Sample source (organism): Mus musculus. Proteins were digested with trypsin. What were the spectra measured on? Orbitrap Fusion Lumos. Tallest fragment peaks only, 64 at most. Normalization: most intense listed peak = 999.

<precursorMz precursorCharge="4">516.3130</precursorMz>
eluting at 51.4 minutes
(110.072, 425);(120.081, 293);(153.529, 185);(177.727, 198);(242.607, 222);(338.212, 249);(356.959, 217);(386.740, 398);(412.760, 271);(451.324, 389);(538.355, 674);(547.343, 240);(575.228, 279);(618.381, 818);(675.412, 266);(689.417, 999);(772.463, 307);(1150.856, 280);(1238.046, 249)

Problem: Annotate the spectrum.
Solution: [(451.324, "y1+ +K(+304.21)"), (538.355, "y2+ +S"), (675.412, "y3+ +H"), (338.212, "y3++"), (772.463, "y4+ +P"), (386.740, "y4++"), (547.343, "b2+ +(+304.21)-EL"), (618.381, "b3+ +A"), (689.417, "b4+ +A"), (110.072, "imm(H)"), (120.081, "imm(F)")]

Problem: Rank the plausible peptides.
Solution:
* (+304.21)-ELAAVLLFEPHSK(+304.21) (confident, 99%)